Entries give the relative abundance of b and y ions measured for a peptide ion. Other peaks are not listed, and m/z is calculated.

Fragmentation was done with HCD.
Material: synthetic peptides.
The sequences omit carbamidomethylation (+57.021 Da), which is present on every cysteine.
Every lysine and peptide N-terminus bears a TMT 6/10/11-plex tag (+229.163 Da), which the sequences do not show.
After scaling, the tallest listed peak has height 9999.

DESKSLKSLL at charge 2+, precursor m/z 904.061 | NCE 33
BEGIN PEAKS
345.197, 1800 = b1
474.240, 1400 = b2
503.284, 200 = b5(2+)
559.827, 300 = b6(2+)
561.272, 300 = b3
623.929, 200 = y7(2+)
667.445, 1999 = y8(2+)
689.476, 1300 = y4
731.966, 9999 = y9(2+)
738.455, 5497 = b7(2+)
781.971, 5097 = b8(2+)
802.560, 700 = y5
838.513, 8500 = b9(2+)
889.592, 1899 = y6
918.530, 1000 = b4
1005.562, 400 = b5
1118.646, 700 = b6
1246.850, 200 = y7
1333.882, 700 = y8
1462.925, 600 = y9
END PEAKS

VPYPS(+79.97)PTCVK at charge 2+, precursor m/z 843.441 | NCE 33
BEGIN PEAKS
329.239, 9999 = b1
376.276, 1700 = y1
417.241, 200 = y5(2+)
426.291, 500 = b2
475.344, 700 = y2
549.267, 1999 = y7(2+)
589.355, 3601 = b3
635.375, 700 = y3
679.325, 1100 = y9(2+)
736.422, 200 = y4
833.475, 4199 = y5
1097.526, 500 = y7
1357.642, 400 = y9
END PEAKS

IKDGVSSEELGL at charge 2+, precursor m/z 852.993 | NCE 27
BEGIN PEAKS
189.123, 200 = y2
302.207, 300 = y3
343.254, 300 = b1
431.250, 100 = y4
529.834, 400 = b6(2+)
573.350, 300 = b7(2+)
637.871, 1500 = b8(2+)
700.512, 200 = b2
702.393, 8300 = b9(2+)
758.935, 9999 = b10(2+)
787.445, 5200 = b11(2+)
815.539, 1700 = b3
890.447, 600 = y9
971.629, 300 = b5
1058.661, 100 = b6
1274.736, 200 = b8
1362.731, 200 = y11
1403.778, 300 = b9
END PEAKS

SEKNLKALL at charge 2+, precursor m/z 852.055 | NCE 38
BEGIN PEAKS
317.202, 1000 = b1
446.245, 1200 = b2
459.276, 300 = b4(2+)
515.818, 400 = b5(2+)
629.437, 1300 = y7(2+)
673.481, 1899 = y4
693.958, 1800 = y8(2+)
694.447, 9501 = b6(2+)
729.966, 9999 = b7(2+)
786.508, 5898 = b8(2+)
803.503, 1300 = b3
900.608, 1000 = y6
917.546, 2300 = b4
1030.630, 1999 = b5
1257.866, 500 = y7
1386.908, 600 = y8
1387.888, 500 = b6
END PEAKS

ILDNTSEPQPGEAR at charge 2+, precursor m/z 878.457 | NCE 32
BEGIN PEAKS
175.119, 2400 = y1
246.156, 4799 = y2
343.254, 6601 = b1
375.199, 100 = y3
432.220, 200 = y4
456.338, 2800 = b2
529.273, 3100 = y5
571.365, 8197 = b3
685.408, 1500 = b4
754.384, 9999 = y7
786.456, 1500 = b5
873.488, 1600 = b6
883.427, 700 = y8
970.459, 1500 = y9
1002.531, 6298 = b7
1071.506, 1300 = y10
1099.583, 400 = b8
1185.549, 6201 = y11
1227.642, 2500 = b9
1300.576, 2700 = y12
1381.716, 100 = b11
1413.661, 4399 = y13
1510.759, 800 = b12
END PEAKS

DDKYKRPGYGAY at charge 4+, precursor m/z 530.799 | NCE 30
BEGIN PEAKS
182.081, 6498 = y1
253.118, 800 = y2
345.197, 2600 = b1
409.245, 500 = b3(2+)
446.606, 500 = b5(3+)
460.224, 3401 = b2
490.776, 1100 = b4(2+)
498.640, 4799 = b6(3+)
554.324, 9999 = y10(3+)
592.666, 5097 = y11(3+)
623.359, 1400 = b10(3+)
627.277, 1200 = y6
647.038, 5200 = b11(3+)
END PEAKS

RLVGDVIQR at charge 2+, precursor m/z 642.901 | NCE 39
BEGIN PEAKS
175.119, 9999 = y1
303.178, 900 = y2
385.740, 5698 = b5(2+)
386.271, 1500 = b1
416.262, 500 = y3
435.274, 1700 = b6(2+)
491.816, 1400 = b7(2+)
499.355, 300 = b2
515.330, 9101 = y4
555.845, 2400 = b8(2+)
598.424, 200 = b3
630.357, 400 = y5
655.445, 400 = b4
687.378, 900 = y6
770.472, 7597 = b5
786.447, 1000 = y7
869.541, 1400 = b6
899.531, 2600 = y8
982.625, 900 = b7
1110.683, 1600 = b8
END PEAKS

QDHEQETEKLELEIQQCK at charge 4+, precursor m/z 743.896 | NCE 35
BEGIN PEAKS
268.657, 800 = y2(2+)
305.661, 3100 = b3(2+)
370.182, 4099 = b4(2+)
376.276, 8700 = y1
434.212, 5297 = b5(2+)
473.256, 6098 = b2
498.733, 3798 = b6(2+)
528.607, 5497 = b9(3+)
536.306, 9999 = y2
549.257, 1200 = b7(2+)
566.302, 3999 = b10(3+)
609.316, 6401 = b11(3+)
610.315, 4899 = b3
613.778, 900 = b8(2+)
647.011, 1200 = b12(3+)
664.365, 6801 = y3
690.025, 2800 = b13(3+)
739.357, 3798 = b4
792.424, 6801 = y4
905.508, 1700 = y5
913.470, 4899 = b11(2+)
970.012, 2900 = b12(2+)
996.458, 900 = b6
1034.550, 7997 = y6
1091.076, 1700 = b14(2+)
END PEAKS

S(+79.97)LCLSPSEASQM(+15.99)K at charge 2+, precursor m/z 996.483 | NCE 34
BEGIN PEAKS
376.276, 9999 = y1
397.169, 6000 = b1
510.253, 500 = b2
523.311, 1300 = y2
670.283, 2300 = b3
738.402, 1000 = y4
783.367, 1800 = b4
809.439, 1400 = y5
870.399, 1200 = b5
1122.566, 3100 = y8
1209.598, 1100 = y9
1482.713, 500 = y11
END PEAKS

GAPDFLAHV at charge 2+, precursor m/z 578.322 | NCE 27
BEGIN PEAKS
255.145, 9999 = y2
287.192, 100 = b1
326.182, 2400 = y3
358.229, 800 = b2
439.266, 200 = y4
519.782, 1200 = b8(2+)
570.308, 3899 = b4
586.335, 800 = y5
717.377, 1100 = b5
830.461, 1000 = b6
901.498, 2500 = b7
END PEAKS

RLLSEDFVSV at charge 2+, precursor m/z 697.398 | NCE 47
BEGIN PEAKS
118.086, 1000 = y1
205.118, 1500 = y2
386.271, 900 = b1
414.761, 1400 = b5(2+)
472.274, 9999 = b6(2+)
499.355, 200 = b2
545.808, 200 = b7(2+)
612.439, 100 = b3
699.471, 100 = b4
828.514, 500 = b5
943.541, 2800 = b6
1090.609, 100 = b7
END PEAKS

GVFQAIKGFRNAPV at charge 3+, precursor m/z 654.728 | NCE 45
BEGIN PEAKS
118.086, 400 = y1
215.139, 9999 = y2
286.176, 400 = y3
287.192, 6000 = b1
386.260, 8197 = b2
533.328, 5000 = b3
556.320, 1000 = y5
559.338, 900 = y8(2+)
601.887, 2300 = b7(2+)
630.397, 1800 = b8(2+)
661.387, 6801 = b4
703.932, 1500 = b9(2+)
715.427, 600 = y11(2+)
732.424, 5297 = b5
760.410, 2099 = y7
788.962, 500 = y12(2+)
845.508, 2300 = b6
1117.668, 800 = y8
1301.789, 600 = y10
END PEAKS

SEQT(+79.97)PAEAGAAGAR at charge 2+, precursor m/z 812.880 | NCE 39
BEGIN PEAKS
175.119, 2600 = y1
246.156, 200 = y2
303.178, 500 = y3
317.202, 1999 = b1
374.215, 400 = y4
445.252, 400 = y5
446.245, 3701 = b2
502.273, 800 = y6
573.310, 3501 = y7
574.303, 2800 = b3
702.353, 700 = y8
773.390, 8700 = y9
870.443, 9999 = y10
923.407, 200 = b6
1052.450, 100 = b7
END PEAKS

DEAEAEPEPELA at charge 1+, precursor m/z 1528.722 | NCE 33
BEGIN PEAKS
203.139, 200 = y2
345.197, 2400 = b1
429.234, 2600 = y4
474.240, 3200 = b2
545.277, 2600 = b3
655.330, 600 = y6
674.319, 7900 = b4
745.357, 6699 = b5
874.399, 9999 = b6
971.452, 1000 = b7
1100.495, 2300 = b8
1326.590, 400 = b10
1439.674, 100 = b11
END PEAKS